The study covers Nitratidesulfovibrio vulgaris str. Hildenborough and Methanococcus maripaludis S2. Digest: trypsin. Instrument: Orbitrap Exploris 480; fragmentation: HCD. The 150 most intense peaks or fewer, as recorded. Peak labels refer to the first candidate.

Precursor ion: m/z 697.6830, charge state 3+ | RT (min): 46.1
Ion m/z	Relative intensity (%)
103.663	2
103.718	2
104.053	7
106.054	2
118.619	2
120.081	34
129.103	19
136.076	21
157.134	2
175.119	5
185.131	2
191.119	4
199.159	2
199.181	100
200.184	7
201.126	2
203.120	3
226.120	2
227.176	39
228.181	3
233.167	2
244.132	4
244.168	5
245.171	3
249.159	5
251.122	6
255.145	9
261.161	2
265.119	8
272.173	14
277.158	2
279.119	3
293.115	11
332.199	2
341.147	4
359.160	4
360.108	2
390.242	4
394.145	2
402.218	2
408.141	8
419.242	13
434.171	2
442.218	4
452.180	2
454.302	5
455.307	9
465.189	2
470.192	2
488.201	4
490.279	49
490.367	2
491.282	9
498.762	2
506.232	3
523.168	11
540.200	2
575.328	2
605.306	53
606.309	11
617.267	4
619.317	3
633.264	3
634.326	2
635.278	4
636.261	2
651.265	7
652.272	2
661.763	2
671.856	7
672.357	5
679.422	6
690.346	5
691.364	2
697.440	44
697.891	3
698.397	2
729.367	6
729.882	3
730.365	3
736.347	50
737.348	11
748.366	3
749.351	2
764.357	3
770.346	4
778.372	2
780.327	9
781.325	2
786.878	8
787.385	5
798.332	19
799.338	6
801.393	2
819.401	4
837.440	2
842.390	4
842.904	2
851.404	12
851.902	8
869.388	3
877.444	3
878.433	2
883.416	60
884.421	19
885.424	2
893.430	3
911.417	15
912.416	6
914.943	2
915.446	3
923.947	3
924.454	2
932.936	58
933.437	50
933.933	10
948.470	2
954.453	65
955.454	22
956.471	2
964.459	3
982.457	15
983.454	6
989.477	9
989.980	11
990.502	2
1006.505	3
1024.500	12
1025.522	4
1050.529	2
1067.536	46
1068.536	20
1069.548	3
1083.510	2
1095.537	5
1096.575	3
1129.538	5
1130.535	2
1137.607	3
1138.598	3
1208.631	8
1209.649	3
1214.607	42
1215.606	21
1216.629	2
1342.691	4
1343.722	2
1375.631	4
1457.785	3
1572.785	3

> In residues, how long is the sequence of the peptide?
Peptide length = 17 residues.

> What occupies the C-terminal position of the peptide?
Arginine [R].

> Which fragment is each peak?
175.12	y1
272.17	y2
419.24	y3
490.28	y4
605.31	y5
736.35	y6
883.42	y7
954.45	y8
1067.54	y9
1214.61	y10
1342.69	y11
671.86	y11++
729.37	y12++
786.88	y13++
851.40	y14++
932.94	y15++
989.48	y16++
227.18	b2
390.24	b3
1024.50	b8
1208.63	b10
255.15	y2-NH3
402.22	y3-NH3
778.37	y13-NH3++
842.39	y14-H2O++
199.18	a2
157.13	internal LA-CO
185.13	internal LA
233.17	internal FL-CO
244.13	internal DK
249.16	internal IY-CO
251.12	internal FM-CO
261.16	internal FL
265.12	internal YE-CO
277.16	internal IY
279.12	internal FM
293.12	internal YE
332.20	internal FLA
359.16	internal DDK
394.15	internal FMD
408.14	internal YED
488.20	internal EDDK
523.17	internal YEDD
104.05	imm. M
120.08	imm. F
136.08	imm. Y
200.18	a2 iso1
228.18	b2 iso1
491.28	y4 iso1
606.31	y5 iso1
672.36	y11++ iso1
737.35	y6 iso1
787.39	y13++ iso1
851.90	y14++ iso1
884.42	y7 iso1
885.42	y7 iso2
933.44	y15++ iso1
933.93	y15++ iso2
955.45	y8 iso1
989.98	y16++ iso1
1068.54	y9 iso1
1069.55	y9 iso2
1215.61	y10 iso1

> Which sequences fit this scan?
1. IIYEDDKFLAFMDAFPR (0.99)

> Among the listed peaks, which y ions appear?
y1, y2, y3, y4, y5, y6, y7, y8, y9, y10, y11, y12, y13, y14, y15 and y16.

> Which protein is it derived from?
HIT domain-containing protein (MMP0331, Q6M0E0, Methanococcus maripaludis), residues 16 to 32.